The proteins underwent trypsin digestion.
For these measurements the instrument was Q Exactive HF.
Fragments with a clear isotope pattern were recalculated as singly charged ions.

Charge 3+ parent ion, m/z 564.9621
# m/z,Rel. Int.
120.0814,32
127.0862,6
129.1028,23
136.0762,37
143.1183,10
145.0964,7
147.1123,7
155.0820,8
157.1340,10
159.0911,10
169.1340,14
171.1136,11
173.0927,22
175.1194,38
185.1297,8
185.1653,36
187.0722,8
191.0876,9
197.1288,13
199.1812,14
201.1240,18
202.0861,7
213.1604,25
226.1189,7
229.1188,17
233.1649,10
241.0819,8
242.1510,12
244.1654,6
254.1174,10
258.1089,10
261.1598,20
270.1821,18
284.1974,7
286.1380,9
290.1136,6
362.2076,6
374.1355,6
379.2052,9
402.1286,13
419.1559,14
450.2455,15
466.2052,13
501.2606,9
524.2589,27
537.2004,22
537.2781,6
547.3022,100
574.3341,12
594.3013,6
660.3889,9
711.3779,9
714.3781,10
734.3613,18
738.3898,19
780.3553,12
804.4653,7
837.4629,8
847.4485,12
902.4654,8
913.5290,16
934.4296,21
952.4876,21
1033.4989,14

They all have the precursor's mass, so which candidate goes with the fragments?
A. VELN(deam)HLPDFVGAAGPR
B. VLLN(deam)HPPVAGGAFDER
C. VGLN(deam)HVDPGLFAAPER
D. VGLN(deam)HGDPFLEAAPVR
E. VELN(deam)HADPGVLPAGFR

Choice E, VELN(deam)HADPGVLPAGFR. b and y ions with a match: 2 for A, 2 for B, 2 for C, 2 for D and 9 for E.

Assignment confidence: good
Peak annotations: 120.0814: imm(F), 175.1194: y1, 201.1240: a2, 226.1189: internal PAG, 229.1188: b2, 270.1821: internal GVL, 450.2455: y4, 547.3022: y5, 660.3889: y6, 780.3553: b7, 913.5290: y9, 934.4296: b9, 1033.4989: b10